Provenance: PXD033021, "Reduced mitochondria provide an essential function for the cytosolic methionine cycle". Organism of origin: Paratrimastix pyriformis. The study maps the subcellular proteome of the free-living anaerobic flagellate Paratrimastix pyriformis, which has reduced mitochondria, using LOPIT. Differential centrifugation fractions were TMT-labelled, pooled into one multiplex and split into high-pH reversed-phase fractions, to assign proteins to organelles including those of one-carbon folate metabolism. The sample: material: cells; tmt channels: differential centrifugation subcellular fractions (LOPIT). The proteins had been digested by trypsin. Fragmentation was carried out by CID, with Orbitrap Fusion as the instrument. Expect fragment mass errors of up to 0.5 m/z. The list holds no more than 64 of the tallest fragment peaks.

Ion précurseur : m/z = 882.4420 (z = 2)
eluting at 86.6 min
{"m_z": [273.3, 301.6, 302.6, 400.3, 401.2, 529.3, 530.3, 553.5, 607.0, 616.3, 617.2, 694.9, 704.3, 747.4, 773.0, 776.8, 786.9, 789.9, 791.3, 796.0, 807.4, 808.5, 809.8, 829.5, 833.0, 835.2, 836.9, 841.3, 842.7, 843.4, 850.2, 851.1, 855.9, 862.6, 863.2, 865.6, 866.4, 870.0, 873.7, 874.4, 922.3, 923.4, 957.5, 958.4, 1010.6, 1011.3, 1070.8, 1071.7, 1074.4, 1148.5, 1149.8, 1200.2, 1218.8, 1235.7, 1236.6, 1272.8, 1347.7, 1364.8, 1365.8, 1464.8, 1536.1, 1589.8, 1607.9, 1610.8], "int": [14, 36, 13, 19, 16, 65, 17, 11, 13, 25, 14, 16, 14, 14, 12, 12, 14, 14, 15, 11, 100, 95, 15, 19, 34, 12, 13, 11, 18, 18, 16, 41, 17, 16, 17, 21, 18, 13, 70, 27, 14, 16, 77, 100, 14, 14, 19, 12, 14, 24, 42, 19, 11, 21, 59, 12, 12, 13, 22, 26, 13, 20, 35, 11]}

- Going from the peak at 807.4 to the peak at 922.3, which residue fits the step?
  The interval measures 114.9 and matches aspartate (D), residue mass 115.0.

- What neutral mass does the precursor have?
  Result 1762.869 Da; calc: (m/z − 1.00728) × 2.

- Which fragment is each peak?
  [(807.4, "y(7)"), (922.3, "y(8) +D"), (1148.5, "y(10) +PE"), (1235.7, "y(11) +S"), (1364.8, "y(12) +E"), (400.3, "b(2) +[TMT6plex]-AV"), (529.3, "b(3) +E"), (616.3, "b(4) +S"), (842.7, "b(6) +PE"), (957.5, "b(7) +D"), (1070.8, "b(8) +I"), (1589.8, "b(13)"), (1347.7, "y(12)-17"), (273.3, "a(1)"), (873.7, "prec-18(2+)"), (530.3, "b(3)+i"), (1071.7, "b(8)+i")]

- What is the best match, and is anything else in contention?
  1. [TMT6plex]-AVESPEDISNFNGR (almost certain, 99%)

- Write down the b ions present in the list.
  b2, b3, b4, b6, b7, b8 and b13.

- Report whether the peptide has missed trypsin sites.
  Missed cleavages: none.

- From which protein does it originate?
  Uncharacterized protein (PAPYR_165, A0ABQ8UV15), residues 98 to 111.

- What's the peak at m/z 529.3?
  Peak at m/z 529.3, assigned b(3): the first 3 residues (AVE), charge 1+.